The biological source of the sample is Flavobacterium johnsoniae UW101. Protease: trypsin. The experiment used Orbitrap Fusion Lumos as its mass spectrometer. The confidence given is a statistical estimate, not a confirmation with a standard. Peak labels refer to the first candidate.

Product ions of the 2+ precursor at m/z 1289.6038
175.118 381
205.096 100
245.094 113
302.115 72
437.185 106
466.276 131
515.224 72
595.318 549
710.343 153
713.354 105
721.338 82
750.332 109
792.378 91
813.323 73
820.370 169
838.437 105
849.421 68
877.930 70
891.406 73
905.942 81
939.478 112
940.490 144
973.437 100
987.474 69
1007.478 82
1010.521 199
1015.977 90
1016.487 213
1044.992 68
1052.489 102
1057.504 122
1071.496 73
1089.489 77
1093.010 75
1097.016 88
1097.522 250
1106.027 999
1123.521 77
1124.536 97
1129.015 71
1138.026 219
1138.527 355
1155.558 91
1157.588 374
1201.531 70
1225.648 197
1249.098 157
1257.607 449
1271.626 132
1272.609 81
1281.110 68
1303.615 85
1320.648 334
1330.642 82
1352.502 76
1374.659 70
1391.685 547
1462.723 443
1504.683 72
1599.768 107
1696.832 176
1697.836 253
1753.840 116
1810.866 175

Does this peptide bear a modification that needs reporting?
Yes, the peptide has oxidation on M5.

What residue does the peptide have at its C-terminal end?
R (arginine).

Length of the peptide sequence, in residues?
Residue count: 23.

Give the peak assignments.
175.118 = y1, 205.096 = b2, 245.094 = int PM[Oxidation], 302.115 = int PM[Oxidation]G, 466.276 = y3, 595.318 = y4, 710.343 = y5, 820.370 = b16²⁺, 838.437 = y6, 905.942 = y16²⁺, 939.478 = y7, 987.474 = y17²⁺, 1007.478 = y18-NH3²⁺, 1010.521 = y8, 1015.977 = y18²⁺, 1016.487 = y18²⁺ M+1, 1052.489 = b11-CH4SO, 1106.027 = y20-CH4SO²⁺, 1123.521 = b12-CH4SO, 1129.015 = y20-H2O²⁺, 1138.026 = y20²⁺, 1138.527 = y20²⁺ M+1, 1157.588 = y9, 1257.607 = p-CH4SO²⁺, 1303.615 = y10-NH3, 1320.648 = y10, 1374.659 = y11-NH3, 1391.685 = y11, 1462.723 = y12, 1504.683 = b15-CH4SO, 1599.768 = y13, 1696.832 = y14, 1697.836 = y14 M+1, 1753.840 = y15, 1810.866 = y16

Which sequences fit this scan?
FGVPM[Oxidation]GYGGPHAAYFATKDEYKR
Assignment confidence: 99%

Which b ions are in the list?
b2 and b16.